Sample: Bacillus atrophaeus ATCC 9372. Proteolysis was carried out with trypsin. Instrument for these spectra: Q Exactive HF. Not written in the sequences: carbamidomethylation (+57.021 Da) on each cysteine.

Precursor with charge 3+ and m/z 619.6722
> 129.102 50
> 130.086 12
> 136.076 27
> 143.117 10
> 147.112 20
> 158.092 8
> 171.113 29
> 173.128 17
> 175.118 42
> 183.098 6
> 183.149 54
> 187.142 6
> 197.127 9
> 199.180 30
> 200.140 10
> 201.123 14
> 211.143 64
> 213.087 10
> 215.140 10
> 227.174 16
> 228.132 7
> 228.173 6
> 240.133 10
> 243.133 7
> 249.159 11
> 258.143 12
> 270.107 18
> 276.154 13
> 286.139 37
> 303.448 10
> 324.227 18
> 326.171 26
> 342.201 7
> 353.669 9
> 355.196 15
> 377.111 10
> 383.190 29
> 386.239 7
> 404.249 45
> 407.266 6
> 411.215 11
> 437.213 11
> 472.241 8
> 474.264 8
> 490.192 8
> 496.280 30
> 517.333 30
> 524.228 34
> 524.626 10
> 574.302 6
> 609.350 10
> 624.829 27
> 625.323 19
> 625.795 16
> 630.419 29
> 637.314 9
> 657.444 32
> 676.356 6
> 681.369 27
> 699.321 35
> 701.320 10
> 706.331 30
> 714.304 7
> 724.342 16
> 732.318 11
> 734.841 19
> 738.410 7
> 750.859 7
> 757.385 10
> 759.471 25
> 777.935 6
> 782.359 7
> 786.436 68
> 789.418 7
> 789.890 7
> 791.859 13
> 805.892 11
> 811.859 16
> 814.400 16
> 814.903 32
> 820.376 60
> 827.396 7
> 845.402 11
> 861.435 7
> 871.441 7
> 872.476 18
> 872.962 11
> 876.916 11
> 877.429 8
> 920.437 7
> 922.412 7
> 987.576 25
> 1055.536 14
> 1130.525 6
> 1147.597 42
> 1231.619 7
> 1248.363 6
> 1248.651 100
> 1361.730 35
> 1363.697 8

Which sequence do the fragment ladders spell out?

The precursor sits at m/z 619.6722 with charge 3+, so the neutral mass is 1855.995 Da.

The y series goes from the C-terminus, and its starting value is water plus a proton (19.018):
y1 147.112: +128.094 = K
y2 276.154: +129.042 = E
y3 404.249: +128.095 = K
y4 517.333: +113.084 = L/I
y5 630.419: +113.086 = L/I
y6 759.471: +129.052 = E
y8 987.576: +228.105 = a mass that would fit D + L/I, or E + V, or M + P, or N + N
y9 1147.597: +160.021 = C(+57.02)
y10 1248.651: +101.054 = T
y11 1361.730: +113.079 = L/I
From the last y ion up to MH+: 495.27 = a stretch of undetermined residues

Start at 1.007 (a proton) and follow the b series from the N-terminus:
b2 171.113: +170.106 = a mass that would fit A + V, or G + L/I
b3 286.139: +115.026 = D
b4 383.190: +97.051 = P
b5 496.280: +113.090 = L/I
b6 609.350: +113.070 = L/I

Combined: (170.106 Da)DPLLTC(228.105 Da)ELLKEK. These steps give only the mass of each gap. Mass does not tell L from I, so L stands for either.

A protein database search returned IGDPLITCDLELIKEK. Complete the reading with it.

170.106 Da is IG, whose residues add up to 170.106.
228.105 Da is DL, whose residues add up to 228.111.
Total: 1855.997 Da calculated, 1855.995 Da from the precursor.

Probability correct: 99%
Peak identities: y10 (1248.651), y13^2 (786.436), y1-18 (129.102), y3 (404.249), y9 (1147.597), b3 (286.139), y11 (1361.730), y4 (517.333), b5 (496.280), y5 (630.419), b4 (383.190), b2 (171.113), y11^2 (681.369), y10^2 (624.829), internal DPL (326.171), y6 (759.471), y8 (987.576), y1 (147.112), y15^2 (872.476), internal PLI (324.227), internal GDP (270.107), a4 (355.196), y2 (276.154), y1-17 (130.086), a3 (258.143), y13^3 (524.626), internal TCD (377.111), b6 (609.350), a2 (143.117), internal ITCD (490.192), y3-18 (386.239), y10-17 (1231.619), y9^2 (574.302), y13-17^2 (777.935)